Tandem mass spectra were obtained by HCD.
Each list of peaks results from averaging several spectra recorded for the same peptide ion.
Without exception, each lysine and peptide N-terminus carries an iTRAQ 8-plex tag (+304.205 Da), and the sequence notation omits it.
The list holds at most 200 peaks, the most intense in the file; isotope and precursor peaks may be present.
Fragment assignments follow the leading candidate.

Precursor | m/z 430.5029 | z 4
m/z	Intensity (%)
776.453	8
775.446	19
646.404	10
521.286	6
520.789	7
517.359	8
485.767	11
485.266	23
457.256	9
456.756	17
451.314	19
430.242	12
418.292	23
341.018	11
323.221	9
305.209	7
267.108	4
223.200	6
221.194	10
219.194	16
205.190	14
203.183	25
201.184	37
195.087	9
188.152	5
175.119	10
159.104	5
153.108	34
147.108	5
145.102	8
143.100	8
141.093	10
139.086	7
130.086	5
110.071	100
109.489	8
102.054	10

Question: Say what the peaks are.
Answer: Imm-E (102.05), Imm-H (110.07), internal HG (195.09), internal EH (267.11), intact tag (305.21), b1 (418.29), y1 (451.31), b5^2 (456.76), b5^2 M+1 (457.26), b6^2 (485.27), b6^2 M+1 (485.77), b2 (517.36), b7^2 (520.79), b7^2 M+1 (521.29), b3 (646.40), b4 (775.45), b4 M+1 (776.45)

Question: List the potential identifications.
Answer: LVEEHGAVEK, probability 0.99

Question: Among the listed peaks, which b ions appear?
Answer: b1, b2, b3, b4, b5, b6 and b7.